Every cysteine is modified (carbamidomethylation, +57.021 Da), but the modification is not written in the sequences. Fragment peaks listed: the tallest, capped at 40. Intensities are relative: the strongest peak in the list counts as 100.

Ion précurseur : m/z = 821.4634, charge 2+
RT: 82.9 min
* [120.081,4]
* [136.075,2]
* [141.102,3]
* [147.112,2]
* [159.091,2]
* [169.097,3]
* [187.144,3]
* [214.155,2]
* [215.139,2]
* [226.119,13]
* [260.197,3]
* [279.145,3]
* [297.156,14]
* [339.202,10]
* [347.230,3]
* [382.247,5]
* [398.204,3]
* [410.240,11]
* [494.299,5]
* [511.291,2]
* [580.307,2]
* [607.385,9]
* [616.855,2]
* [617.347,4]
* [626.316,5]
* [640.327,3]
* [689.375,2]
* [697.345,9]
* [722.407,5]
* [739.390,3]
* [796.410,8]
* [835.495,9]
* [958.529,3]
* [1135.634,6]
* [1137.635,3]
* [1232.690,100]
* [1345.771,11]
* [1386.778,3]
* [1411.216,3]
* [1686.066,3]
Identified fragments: y1 = 147.112; y2 = 260.197; y3 = 347.230; y4 = 494.299; y5 = 607.385; y6 = 722.407; y7 = 835.495; y10 = 1135.634; y11 = 1232.690; y11(2+) = 616.855; y12 = 1345.771; b2 = 169.097; b3 = 297.156; b4 = 410.240; b3-18 = 279.145; a2 = 141.102; a4 = 382.247; internal-PQ = 226.119; internal-PQL = 339.202; internal-PSNV = 398.204; internal-PSNVL = 511.291; internal-PSNVLD = 626.316; Imm-F = 120.081
Call: APQLPSNVLDLFSLK [confident]
Mods: none; Elemental formula: C76H124N18O22; Intensity explained: 80%; Cleavages seen: 11 of 14; Protein: Sorbose reductase SOU1 (SOU1, P87219); Order taken from the database: A1-P2, S6-V8

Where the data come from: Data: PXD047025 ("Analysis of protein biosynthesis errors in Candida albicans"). Derived from Candida albicans. Glass-bead lysis, then 12% SDS-PAGE with 8 gel fractions per lane and in-gel tryptic digestion. C18 nanoLC with a 92 min gradient on a Q Exactive, DDA top-10 HCD. Reinjections used exclusion lists of the most abundant peptides. Recorded for this sample: strain: T0; genotype: wild type; material: cells; medium: YPD; time: exponential phase (OD 1.0-1.5). The protease used was trypsin. The data come from Q Exactive.